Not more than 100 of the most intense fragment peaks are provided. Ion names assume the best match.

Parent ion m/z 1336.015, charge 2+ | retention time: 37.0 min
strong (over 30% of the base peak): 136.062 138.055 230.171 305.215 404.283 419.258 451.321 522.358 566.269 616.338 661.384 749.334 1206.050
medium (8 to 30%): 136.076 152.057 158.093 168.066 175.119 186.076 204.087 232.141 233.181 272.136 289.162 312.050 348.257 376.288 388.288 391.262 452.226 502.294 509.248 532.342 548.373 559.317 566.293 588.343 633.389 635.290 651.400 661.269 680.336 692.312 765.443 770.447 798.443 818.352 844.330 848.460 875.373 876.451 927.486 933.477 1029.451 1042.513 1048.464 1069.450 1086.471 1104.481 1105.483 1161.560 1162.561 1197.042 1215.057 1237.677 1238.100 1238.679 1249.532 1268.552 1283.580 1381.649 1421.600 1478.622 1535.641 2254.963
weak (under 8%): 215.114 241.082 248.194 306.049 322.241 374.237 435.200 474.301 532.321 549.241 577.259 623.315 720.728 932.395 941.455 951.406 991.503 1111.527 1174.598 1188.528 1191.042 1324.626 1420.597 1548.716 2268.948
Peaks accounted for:
* 175.12 = y1
* 232.14 = y2
* 289.16 = y3
* 452.23 = y4
* 509.25 = y5
* 566.27 = y6
* 419.26 = b1
* 566.29 = b2
* 623.32 = b3
* 680.34 = b4
* 158.09 = y1-NH3
* 215.11 = y2-NH3
* 272.14 = y3-NH3
* 435.20 = y4-NH3
* 549.24 = y6-NH3
* 635.29 = y7-H3PO4
* 692.31 = y8-H3PO4
* 749.33 = y9-H3PO4
* 1104.48 = y14-H3PO4
* 502.29 = b2-CH4SO
* 559.32 = b3-CH4SO
* 616.34 = b4-CH4SO
* 391.26 = a1
* 136.08 = imm. Y
* 305.22 = whole tag
* 1105.48 = y14-H3PO4 13C
Sequence: [+304.2071]-NM[+15.9949]GGPY[+79.9663]GGGNYGPGGSGGS[+79.9663]GGYGGR at M+1 (0.35); else [+304.2071]-NM[+15.9949]GGPYGGGNY[+79.9663]GPGGSGGS[+79.9663]GGYGGR at M+1 (0.35); else [+304.2071]-NM[+15.9949]GGPYGGGNYGPGGS[+79.9663]GGS[+79.9663]GGYGGR at M+1 (0.20)
The fragments leave the site open.
From protein: Heterogeneous nuclear ribonucleoproteins A2/B1 (Hnrnpa2b1, O88569); Residues: 326-350; Taxon: Mus musculus; Measured neutral mass: 2670.015 Da (M+1 peak)

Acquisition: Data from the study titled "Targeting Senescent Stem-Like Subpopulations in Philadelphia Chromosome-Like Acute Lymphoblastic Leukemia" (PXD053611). The origin of the sample is Mus musculus. Sample details: run type: fraction series; material: leukemia cells from xenograft; health: CRLF2-rearranged Ph-like B-cell acute lymphoblastic leukemia; treatment: ruxolitinib in vivo; extract: TiO2 phosphopeptide enrichment; mixed channels: ruxolitinib 0, 3, 7, 28, 56 days in two xenograft models; fraction: 9. Enzymatic digestion was performed using trypsin. MS/MS on Q Exactive HF, fragmentation by HCD.